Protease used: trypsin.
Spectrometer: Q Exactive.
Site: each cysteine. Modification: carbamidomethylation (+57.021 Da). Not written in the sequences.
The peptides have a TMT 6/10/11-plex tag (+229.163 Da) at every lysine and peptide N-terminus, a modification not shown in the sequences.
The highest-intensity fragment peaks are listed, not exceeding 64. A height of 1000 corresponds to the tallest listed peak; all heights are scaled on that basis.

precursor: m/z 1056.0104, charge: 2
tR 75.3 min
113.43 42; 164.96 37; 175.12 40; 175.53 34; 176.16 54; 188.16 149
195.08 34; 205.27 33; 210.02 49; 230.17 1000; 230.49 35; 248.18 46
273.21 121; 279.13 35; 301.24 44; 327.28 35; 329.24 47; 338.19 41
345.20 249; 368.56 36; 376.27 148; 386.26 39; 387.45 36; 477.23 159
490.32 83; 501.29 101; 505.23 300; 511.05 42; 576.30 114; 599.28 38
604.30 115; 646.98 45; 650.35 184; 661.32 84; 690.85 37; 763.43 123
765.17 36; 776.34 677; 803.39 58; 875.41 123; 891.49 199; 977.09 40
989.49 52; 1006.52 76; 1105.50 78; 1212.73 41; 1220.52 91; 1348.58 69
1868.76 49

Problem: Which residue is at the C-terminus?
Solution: Lysine (K)

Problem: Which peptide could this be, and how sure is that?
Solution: {"DCVGDVTEN(deam)QICNK": 0.99}

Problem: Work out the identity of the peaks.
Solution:
m/z 230.17: whole tag
m/z 345.20: b_1
m/z 376.27: y_1
m/z 477.23: a_2
m/z 490.32: y_2
m/z 505.23: b_2
m/z 576.30: a_3
m/z 604.30: b_3
m/z 650.35: y_3
m/z 661.32: b_4
m/z 763.43: y_4
m/z 776.34: b_5
m/z 875.41: b_6
m/z 891.49: y_5
m/z 989.49: y_6-NH3
m/z 1006.52: y_6
m/z 1105.50: b_8
m/z 1220.52: b_9
m/z 1348.58: b_10

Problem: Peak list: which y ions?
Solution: y1, y2, y3, y4, y5 and y6.

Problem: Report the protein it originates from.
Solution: Thrombospondin-1 (THBS1, P07996), residues 530 to 543.

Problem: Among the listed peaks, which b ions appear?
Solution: b1, b2, b3, b4, b5, b6, b8, b9 and b10.